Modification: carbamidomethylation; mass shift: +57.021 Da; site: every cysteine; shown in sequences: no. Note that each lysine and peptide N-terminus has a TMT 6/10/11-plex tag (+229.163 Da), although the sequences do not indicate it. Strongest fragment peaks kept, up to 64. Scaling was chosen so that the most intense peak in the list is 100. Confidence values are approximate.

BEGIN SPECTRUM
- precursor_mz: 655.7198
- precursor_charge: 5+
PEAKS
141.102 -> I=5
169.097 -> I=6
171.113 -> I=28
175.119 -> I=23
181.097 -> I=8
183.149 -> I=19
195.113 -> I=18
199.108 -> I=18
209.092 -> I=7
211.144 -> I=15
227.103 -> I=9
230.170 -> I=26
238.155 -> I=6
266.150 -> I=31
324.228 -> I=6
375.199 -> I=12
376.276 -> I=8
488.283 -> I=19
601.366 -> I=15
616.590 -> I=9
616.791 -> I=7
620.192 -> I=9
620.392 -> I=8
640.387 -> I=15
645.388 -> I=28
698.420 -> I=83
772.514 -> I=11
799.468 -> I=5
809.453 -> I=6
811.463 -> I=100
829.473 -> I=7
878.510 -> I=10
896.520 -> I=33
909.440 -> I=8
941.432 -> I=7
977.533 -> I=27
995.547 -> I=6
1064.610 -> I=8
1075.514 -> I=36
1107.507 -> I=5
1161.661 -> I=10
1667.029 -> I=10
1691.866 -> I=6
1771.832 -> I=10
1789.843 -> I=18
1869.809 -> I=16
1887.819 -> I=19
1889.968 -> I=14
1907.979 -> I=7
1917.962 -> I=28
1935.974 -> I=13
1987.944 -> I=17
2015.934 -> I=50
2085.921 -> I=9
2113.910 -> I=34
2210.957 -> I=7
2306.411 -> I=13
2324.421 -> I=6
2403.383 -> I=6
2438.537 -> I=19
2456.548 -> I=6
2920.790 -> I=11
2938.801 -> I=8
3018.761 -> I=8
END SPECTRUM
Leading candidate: SATRPS(ph)PS(ph)PERSSTGPEPPAPTPLLAER (0.15); else SATRPS(ph)PSPERSS(ph)TGPEPPAPTPLLAER (0.15); else SATRPS(ph)PSPERS(ph)STGPEPPAPTPLLAER (0.15); else SATRPSPS(ph)PERSS(ph)TGPEPPAPTPLLAER (0.10)
The doubt is over which residue is modified.
Observed mass: 3273.563 Da
Explained peaks (first sequence):
141.102,PA-CO internal
169.097,PA internal
171.113,PT-CO internal
175.119,y1
181.097,PT-H2O internal
183.149,PL-CO internal
195.113,PP internal
199.108,PT internal
209.092,PE-H2O internal
211.144,PL internal
227.103,PE internal
230.170,intact tag
266.150,PPA internal
324.228,PLL internal
375.199,y3
488.283,y4
601.366,y5
645.388,b4
698.420,y6
799.468,y7
811.463,b6-H3PO4
878.510,y8-H2O
896.520,y8
909.440,b6
1064.610,y10
1075.514,b8-H3PO4
1161.661,y11
1789.843,b15-H3PO4
1869.809,b15-H2O
1887.819,b15
2015.934,b17-H3PO4
2085.921,a17
2113.910,b17
2210.957,b18

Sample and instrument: Source organism: Homo sapiens. Sample details: strain: SPC2 induced pluripotent stem cell line; material: iPSC-derived alveolar epithelial type 2 cells; time: day 113 of differentiation; medium: CK+DCI medium, 3D Matrigel alveolospheres. Proteins were subjected to digestion with trypsin. Spectrometer: Q Exactive HF-X. Multiply charged fragments may be listed at their singly charged m/z, since the data were charge-deconvoluted.